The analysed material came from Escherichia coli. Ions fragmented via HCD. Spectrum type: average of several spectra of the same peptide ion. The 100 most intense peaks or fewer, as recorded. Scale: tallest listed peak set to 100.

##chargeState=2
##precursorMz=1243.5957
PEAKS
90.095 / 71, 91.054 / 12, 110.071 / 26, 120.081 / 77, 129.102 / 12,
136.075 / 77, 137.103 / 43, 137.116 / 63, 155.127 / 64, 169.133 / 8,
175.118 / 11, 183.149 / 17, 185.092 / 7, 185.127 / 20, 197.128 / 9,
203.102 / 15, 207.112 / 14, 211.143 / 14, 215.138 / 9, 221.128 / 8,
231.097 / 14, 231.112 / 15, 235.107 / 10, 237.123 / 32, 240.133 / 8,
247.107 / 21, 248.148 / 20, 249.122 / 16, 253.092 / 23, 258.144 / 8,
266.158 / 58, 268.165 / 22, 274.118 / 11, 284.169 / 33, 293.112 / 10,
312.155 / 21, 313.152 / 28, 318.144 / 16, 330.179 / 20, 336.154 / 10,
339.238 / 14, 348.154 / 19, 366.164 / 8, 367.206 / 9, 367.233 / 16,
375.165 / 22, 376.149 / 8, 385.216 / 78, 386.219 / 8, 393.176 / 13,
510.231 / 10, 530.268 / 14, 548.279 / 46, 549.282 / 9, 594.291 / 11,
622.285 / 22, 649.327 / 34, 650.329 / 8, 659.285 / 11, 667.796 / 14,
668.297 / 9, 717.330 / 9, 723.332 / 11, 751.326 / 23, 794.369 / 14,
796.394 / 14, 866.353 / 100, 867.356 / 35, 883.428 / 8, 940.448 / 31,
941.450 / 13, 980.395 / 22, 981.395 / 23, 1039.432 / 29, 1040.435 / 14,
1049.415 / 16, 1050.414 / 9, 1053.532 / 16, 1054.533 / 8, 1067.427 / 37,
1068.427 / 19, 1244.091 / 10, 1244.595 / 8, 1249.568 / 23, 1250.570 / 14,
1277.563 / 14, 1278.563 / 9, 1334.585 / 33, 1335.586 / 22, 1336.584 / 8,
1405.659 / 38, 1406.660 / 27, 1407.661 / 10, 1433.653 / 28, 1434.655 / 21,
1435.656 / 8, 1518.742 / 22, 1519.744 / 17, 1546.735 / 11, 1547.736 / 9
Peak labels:
155.127 → y1 +K[Label:13C(6)15N(2)]
284.169 → y2 +E
385.216 → y3 +T
548.279 → y4 +Y
649.327 → y5 +T
796.394 → y6 +F
883.428 → y7 +S
940.448 → y8 +G
1053.532 → y9 +I
330.179 → b2 +YR[Label:13C(6)15N(4)]
622.285 → b4 +YE
751.326 → b5 +E
866.353 → b6 +D
980.395 → b7 +N
1067.427 → b8 +S
1277.563 → b10 +PL
1334.585 → b11 +G
667.796 → b11 2+
1433.653 → b12 +V
717.330 → b12 2+
1546.735 → b13 +I
137.116 → y1-H2O
266.158 → y2-H2O
367.206 → y3-H2O
530.268 → y4-H2O
313.152 → b2-NH3
1049.415 → b8-H2O
659.285 → b11-NH3 2+
594.291 → a4
723.332 → a5
1039.432 → a8
1249.568 → a10
1405.659 → a12
1518.742 → a13
183.149 → int PL-CO
185.092 → int SP
203.102 → int TE-CO
207.112 → int SF-CO
211.143 → int PL
221.128 → int FT-CO
231.097 → int TE
231.112 → int FT-H2O
235.107 → int SF
240.133 → int IGS-H2O
249.122 → int FT
258.144 → int IGS
268.165 → int PLG
293.112 → int YE
318.144 → int SFT-H2O
336.154 → int SFT
348.154 → int TYT-H2O
366.164 → int TYT
367.233 → int PLGV
393.176 → int GSFT
120.081 → imm(F)
136.075 → imm(Y)
386.219 → y3 isotope
549.282 → y4 isotope
650.329 → y5 isotope
668.297 → b11 2+ isotope
867.356 → b6 isotope
941.450 → y8 isotope
981.395 → b7 isotope
1040.435 → a8 isotope
1050.414 → b8-H2O isotope
1054.533 → y9 isotope
1068.427 → b8 isotope
1250.570 → a10 isotope
1278.563 → b10 isotope
1335.586 → b11 isotope
1336.584 → b11 2nd isotope
1406.660 → a12 isotope
1407.661 → a12 2nd isotope
1434.655 → b12 isotope
1435.656 → b12 2nd isotope
1519.744 → a13 isotope
1547.736 → b13 isotope
Sequence: YR[Label:13C(6)15N(4)]YEEDNSPLGVIGSFTYTEK[Label:13C(6)15N(2)]
ID confidence: high
Intensity explained: 80%; Species: Escherichia coli; Order taken from the database: Y1-R2, Y3-E4, P9-L10